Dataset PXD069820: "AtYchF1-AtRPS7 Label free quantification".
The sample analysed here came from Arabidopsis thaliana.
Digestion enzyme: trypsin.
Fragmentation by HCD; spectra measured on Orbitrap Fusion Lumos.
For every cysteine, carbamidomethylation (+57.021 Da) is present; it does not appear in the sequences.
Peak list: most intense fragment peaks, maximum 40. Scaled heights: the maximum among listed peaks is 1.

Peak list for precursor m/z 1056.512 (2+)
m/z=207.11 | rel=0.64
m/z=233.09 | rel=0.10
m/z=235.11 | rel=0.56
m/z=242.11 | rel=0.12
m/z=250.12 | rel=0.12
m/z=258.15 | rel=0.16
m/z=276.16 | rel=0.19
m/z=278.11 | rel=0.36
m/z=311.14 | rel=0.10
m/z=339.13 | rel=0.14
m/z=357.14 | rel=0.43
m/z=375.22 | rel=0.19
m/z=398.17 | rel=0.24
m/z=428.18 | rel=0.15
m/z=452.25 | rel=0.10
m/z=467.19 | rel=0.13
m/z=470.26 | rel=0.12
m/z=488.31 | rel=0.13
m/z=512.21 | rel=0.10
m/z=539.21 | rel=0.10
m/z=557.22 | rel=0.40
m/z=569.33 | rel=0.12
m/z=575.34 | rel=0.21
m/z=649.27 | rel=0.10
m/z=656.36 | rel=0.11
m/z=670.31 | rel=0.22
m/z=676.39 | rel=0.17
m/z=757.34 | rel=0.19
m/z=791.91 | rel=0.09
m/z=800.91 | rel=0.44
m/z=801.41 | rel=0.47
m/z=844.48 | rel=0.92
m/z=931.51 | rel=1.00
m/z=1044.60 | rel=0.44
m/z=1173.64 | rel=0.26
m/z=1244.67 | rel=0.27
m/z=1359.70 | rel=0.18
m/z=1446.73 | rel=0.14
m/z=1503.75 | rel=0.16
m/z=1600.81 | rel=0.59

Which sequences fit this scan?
{"SFYNPGSDAEISPATSLVEK": 0.99}

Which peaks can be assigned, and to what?
207.11 (a2), 235.11 (b2), 242.11 (internal PGS), 250.12 (internal YN-CO), 258.15 (y2-H2O), 276.16 (y2), 278.11 (internal YN), 357.14 (internal PGSD), 375.22 (y3), 398.17 (b3), 428.18 (internal PGSDA), 470.26 (internal PATSL), 488.31 (y4), 512.21 (b4), 557.22 (internal PGSDAE), 569.33 (internal PATSLV), 575.34 (y5), 649.27 (b6-NH3), 676.39 (y6), 791.91 (y16-H2O(2+)), 800.91 (y16(2+)), 801.41 (y16(2+) 13C), 844.48 (y8), 931.51 (y9), 1044.60 (y10), 1173.64 (y11), 1244.67 (y12), 1359.70 (y13), 1446.73 (y14), 1503.75 (y15), 1600.81 (y16)

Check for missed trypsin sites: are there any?
Missed cleavages: none.